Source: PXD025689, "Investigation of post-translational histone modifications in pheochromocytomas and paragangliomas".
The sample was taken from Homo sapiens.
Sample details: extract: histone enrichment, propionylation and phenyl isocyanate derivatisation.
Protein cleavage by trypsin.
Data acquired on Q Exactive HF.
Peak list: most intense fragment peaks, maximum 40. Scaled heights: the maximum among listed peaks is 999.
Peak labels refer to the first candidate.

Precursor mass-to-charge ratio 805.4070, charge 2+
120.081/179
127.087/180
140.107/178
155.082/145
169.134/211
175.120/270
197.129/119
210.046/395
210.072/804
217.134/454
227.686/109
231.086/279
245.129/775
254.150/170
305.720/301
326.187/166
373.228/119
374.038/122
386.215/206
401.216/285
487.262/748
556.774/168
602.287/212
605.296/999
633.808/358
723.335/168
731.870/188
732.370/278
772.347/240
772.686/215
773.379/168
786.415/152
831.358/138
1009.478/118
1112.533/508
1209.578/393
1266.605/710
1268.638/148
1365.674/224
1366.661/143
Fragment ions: imm. F = 120.081; internal-GP-CO = 127.087; internal-GP = 155.082; internal-PV-CO = 169.134; y1 = 175.120; internal-PV = 197.129; a2 = 217.134; b2 = 245.129; internal-PVG = 254.150; b3-H2O = 326.187; y3 = 386.215; b4 = 401.216; y4 = 487.262; y9 2+ = 556.774; y5 = 602.287; y10 2+ = 605.296; y11 2+ = 633.808; internal-PPK[+56.0262]NDD = 723.335; y13 2+ = 731.870; y13 2+ iso1 = 732.370; y7 = 831.358; y9 = 1112.533; y10 = 1209.578; y11 = 1266.605; y12 = 1365.674
Candidates, best first:
1) FPVGPPK[+56.0262]NDDTPNR	very likely
Modified residues: propionylation on K7; Precursor error: +6.1 ppm; Intensity explained: 70%; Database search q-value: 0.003; Source protein: Secretogranin-2 (SCG2, P13521); Residues: 569-582; Neutral mass: 1608.799 Da